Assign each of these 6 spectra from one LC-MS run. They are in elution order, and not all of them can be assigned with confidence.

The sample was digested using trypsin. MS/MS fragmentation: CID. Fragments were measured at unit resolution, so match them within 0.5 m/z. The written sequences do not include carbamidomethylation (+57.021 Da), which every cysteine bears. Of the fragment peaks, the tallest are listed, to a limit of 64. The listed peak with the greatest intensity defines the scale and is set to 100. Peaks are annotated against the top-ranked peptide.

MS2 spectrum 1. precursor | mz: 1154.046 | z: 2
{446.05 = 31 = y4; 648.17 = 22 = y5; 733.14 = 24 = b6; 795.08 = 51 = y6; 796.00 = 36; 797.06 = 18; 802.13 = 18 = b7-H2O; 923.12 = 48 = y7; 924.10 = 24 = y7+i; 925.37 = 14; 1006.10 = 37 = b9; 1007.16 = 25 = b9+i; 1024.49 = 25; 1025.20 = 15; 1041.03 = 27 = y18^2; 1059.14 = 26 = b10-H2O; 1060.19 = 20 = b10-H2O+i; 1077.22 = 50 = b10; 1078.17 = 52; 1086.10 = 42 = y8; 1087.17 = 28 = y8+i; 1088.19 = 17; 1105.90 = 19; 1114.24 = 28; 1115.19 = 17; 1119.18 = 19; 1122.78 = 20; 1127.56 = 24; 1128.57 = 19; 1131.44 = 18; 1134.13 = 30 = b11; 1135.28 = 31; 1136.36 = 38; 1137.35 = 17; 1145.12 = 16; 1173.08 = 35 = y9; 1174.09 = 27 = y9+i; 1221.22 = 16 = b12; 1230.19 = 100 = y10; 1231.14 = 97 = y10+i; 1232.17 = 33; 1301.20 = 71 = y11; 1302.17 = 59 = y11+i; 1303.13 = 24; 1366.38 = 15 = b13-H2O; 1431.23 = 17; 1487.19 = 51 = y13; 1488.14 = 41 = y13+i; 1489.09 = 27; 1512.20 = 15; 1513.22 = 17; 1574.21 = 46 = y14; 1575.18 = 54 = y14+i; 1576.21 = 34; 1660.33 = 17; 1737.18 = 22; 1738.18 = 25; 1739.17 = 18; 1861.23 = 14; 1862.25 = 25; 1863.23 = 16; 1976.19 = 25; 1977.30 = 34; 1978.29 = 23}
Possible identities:
1. LITELYSGEAGSYQFW(+15.99)DPSK (confidence 90%)
Calculated mass: 2306.0743 Da
Bond coverage: 11 of 19
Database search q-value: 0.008

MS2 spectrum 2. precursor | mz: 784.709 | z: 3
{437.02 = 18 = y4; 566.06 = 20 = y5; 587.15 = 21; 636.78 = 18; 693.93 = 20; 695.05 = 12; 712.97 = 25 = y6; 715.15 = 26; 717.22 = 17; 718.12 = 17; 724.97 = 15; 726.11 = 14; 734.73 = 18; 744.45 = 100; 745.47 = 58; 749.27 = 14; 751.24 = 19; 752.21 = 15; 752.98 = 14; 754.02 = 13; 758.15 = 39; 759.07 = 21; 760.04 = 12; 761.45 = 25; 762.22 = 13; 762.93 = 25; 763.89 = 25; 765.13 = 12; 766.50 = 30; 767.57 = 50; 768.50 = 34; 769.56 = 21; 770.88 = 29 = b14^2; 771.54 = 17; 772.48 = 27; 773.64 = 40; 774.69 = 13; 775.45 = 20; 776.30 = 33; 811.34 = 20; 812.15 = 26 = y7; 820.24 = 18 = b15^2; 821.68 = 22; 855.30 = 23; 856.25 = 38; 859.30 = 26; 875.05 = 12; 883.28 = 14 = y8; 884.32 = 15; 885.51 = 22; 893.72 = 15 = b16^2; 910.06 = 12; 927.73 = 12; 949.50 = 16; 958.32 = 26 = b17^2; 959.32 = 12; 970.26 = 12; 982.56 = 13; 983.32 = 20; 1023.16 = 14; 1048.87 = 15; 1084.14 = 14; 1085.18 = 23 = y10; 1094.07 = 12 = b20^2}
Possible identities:
1. AYHEQISVPEITTAVFEPSSM(+15.99) (confidence 35%)
2. AYHEQLSVPEITTAVFEPSSM(+15.99) (confidence 35%)
Leucine and isoleucine cannot be told apart here.

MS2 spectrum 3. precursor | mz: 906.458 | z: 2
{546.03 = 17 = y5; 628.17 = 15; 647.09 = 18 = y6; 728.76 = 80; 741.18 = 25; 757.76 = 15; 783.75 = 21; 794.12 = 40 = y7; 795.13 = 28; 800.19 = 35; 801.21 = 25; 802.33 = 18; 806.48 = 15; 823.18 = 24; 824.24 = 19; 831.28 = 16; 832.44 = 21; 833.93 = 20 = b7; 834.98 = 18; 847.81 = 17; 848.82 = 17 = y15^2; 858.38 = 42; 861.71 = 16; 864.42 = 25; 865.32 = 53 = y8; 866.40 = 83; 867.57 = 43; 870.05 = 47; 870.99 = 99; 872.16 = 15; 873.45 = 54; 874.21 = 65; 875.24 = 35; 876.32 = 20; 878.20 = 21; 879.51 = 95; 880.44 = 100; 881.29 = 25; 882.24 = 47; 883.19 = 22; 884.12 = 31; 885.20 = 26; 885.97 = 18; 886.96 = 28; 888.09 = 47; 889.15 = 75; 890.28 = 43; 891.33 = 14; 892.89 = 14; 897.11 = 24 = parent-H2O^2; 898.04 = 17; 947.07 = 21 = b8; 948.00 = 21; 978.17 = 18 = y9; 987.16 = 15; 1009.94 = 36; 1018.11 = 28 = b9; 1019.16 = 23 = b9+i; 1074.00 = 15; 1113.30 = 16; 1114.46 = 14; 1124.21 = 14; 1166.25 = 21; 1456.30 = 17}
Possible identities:
1. DVEYVEVIAFTDNAVK (confidence 50%)

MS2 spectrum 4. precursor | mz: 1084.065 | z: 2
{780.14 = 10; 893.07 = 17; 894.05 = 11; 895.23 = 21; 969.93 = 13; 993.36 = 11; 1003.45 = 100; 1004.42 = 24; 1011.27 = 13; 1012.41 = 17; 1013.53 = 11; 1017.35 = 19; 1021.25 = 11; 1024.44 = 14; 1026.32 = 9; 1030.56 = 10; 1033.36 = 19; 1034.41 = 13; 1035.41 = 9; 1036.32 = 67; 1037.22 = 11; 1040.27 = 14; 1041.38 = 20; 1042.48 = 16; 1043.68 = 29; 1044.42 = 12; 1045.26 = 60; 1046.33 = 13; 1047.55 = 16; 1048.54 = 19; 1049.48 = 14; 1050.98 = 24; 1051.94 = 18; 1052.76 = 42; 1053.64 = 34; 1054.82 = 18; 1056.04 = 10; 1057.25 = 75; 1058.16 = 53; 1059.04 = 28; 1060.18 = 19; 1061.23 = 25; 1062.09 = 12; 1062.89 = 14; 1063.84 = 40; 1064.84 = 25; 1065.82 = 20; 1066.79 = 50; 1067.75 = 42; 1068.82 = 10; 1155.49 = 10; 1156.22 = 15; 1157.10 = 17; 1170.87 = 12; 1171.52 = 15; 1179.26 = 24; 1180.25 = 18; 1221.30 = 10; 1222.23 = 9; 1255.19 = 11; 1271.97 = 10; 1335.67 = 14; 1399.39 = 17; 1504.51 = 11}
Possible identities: no reliable match

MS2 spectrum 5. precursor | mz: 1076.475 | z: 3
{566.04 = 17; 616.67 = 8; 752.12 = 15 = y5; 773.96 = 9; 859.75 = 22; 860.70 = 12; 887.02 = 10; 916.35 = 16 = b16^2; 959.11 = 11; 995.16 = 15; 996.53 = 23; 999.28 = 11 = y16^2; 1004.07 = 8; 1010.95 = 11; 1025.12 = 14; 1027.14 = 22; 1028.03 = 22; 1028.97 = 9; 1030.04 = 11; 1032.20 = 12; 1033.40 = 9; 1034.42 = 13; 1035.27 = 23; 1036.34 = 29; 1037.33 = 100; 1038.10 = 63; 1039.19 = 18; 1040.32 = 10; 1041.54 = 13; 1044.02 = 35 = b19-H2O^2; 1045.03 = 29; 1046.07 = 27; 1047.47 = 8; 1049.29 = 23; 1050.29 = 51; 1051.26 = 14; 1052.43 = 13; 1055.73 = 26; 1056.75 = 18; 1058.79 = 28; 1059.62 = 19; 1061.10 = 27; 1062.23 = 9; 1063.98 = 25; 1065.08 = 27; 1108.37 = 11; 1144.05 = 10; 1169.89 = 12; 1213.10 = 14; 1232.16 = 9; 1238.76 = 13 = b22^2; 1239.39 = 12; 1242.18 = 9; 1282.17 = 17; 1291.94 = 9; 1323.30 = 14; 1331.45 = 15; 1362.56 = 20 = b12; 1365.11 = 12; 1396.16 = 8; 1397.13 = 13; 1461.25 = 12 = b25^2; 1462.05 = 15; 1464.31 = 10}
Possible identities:
1. DPTQQTAIDNFMVQELDGTQNEWGW(+15.99)CK (confidence 25%)

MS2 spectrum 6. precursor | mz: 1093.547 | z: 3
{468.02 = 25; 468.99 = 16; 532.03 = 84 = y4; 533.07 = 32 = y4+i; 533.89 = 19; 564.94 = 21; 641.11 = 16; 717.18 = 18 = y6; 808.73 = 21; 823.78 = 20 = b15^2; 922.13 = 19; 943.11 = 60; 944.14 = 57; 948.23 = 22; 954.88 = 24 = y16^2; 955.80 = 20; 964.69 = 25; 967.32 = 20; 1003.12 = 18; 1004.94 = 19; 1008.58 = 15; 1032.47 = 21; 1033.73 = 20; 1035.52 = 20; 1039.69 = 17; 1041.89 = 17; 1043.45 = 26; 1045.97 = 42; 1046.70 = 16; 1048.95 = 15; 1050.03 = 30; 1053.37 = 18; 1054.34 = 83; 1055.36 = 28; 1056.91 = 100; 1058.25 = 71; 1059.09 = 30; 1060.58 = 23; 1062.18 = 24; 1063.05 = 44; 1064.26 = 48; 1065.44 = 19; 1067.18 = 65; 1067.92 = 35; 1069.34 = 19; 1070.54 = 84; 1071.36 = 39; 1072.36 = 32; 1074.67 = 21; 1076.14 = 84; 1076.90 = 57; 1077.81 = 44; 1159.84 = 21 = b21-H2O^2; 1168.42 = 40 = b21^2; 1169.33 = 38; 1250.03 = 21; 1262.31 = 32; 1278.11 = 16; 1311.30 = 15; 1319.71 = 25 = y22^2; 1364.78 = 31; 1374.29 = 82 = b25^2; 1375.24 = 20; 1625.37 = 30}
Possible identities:
1. SNAPGTLNPELYLQFLTSFQNPEGQPM(+15.99)LR (confidence 40%)